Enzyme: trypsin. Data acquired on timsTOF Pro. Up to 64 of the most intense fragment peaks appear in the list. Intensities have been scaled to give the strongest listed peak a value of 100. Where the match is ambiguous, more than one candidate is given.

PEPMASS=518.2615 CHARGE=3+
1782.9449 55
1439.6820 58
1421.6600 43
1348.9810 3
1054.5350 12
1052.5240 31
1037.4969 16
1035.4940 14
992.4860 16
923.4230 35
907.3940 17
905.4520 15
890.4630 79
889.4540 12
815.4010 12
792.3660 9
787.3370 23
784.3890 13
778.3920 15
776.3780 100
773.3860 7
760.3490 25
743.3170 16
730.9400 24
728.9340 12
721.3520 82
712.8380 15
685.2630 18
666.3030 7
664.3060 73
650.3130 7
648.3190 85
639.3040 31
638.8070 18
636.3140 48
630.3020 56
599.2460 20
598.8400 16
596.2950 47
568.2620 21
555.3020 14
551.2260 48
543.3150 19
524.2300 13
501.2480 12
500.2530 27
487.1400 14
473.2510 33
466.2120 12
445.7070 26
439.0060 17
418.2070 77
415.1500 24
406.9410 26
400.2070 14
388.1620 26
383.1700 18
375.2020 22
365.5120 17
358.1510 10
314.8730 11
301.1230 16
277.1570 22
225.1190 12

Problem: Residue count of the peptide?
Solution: It has 12 residues.

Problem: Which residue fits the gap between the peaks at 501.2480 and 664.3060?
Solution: For a gap of 163.0580, the match is tyrosine (Y), with residue mass 163.0633.

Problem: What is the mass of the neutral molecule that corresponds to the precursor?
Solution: From (m/z − 1.00728) × 3 we get 1551.763 Da.

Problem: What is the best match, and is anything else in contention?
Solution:
- IYSHYIQMVQDR: 99%

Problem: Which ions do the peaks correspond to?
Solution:
ion	m/z
b2	277.1570
YSH internal	388.1620
y3	418.2070
a4	473.2510
y4-NH3	500.2530
b4	501.2480
YSHY internal	551.2260
y5-H2O	630.3020
a5	636.3140
y10²⁺	638.8070
y5	648.3190
b5	664.3060
y6	776.3780
y7	889.4540
b7	905.4520
y8-NH3	1035.4940
y8	1052.5240
y11-H2O	1421.6600
y11	1439.6820

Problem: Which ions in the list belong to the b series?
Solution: b2, b4, b5 and b7.